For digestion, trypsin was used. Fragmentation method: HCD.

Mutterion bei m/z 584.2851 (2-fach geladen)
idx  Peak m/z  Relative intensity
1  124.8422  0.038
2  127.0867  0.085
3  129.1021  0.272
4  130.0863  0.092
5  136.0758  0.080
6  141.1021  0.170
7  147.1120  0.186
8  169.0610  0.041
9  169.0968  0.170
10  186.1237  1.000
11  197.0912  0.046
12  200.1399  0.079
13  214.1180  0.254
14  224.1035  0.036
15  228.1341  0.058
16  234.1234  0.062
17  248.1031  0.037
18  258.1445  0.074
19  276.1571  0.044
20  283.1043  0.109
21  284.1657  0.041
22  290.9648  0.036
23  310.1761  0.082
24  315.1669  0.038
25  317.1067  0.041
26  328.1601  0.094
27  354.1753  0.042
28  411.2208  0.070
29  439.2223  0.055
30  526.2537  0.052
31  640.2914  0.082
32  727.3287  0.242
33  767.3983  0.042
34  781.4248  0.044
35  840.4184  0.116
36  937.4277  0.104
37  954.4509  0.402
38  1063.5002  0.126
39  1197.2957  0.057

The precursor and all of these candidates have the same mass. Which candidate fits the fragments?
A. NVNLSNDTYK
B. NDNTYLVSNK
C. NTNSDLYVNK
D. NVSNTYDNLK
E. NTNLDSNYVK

Candidate A: NVNLSNDTYK.

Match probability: 0.99
Marked peaks: 129.1021 [y1-H2O], 130.0863 [y1-NH3], 136.0758 [imm Y], 147.1120 [y1], 186.1237 [a2], 197.0912 [b2-NH3], 200.1399 [internal NL-CO], 214.1180 [b2], 228.1341 [internal NL], 310.1761 [y2], 315.1669 [internal NLS], 317.1067 [internal SND], 328.1601 [b3], 411.2208 [y3], 526.2537 [y4], 640.2914 [y5], 727.3287 [y6], 840.4184 [y7], 937.4277 [y8-NH3], 954.4509 [y8]